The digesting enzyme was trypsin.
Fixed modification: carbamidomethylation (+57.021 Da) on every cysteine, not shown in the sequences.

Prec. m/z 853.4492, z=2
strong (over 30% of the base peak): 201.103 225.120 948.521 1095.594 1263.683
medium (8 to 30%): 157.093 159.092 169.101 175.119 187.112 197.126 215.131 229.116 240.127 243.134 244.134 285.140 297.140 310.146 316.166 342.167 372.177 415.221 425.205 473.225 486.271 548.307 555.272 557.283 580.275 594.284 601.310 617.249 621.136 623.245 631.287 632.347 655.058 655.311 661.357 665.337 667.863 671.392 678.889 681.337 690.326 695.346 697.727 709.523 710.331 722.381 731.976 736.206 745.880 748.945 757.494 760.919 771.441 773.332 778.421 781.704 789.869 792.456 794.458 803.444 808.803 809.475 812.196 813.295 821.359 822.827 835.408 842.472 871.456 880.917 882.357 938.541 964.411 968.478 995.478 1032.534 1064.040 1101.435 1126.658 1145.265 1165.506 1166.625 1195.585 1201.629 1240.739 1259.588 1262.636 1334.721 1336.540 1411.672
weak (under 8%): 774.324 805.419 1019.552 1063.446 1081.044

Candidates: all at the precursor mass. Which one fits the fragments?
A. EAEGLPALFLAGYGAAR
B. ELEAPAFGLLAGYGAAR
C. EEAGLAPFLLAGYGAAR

Answer: B, ELEAPAFGLLAGYGAAR. Matching the b and y ions to the spectrum gives 3 for A, 12 for B and 3 for C.

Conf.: high
Peak identities:
mz,ion
175.119,y1
243.134,b2
316.166,int. PAF
372.177,b3
425.205,b4-H2O
486.271,int. PAFGL
632.347,y13++
665.337,y7
667.863,y14++
778.421,y8
948.521,y10
1095.594,y11
1166.625,y12
1263.683,y13
1334.721,y14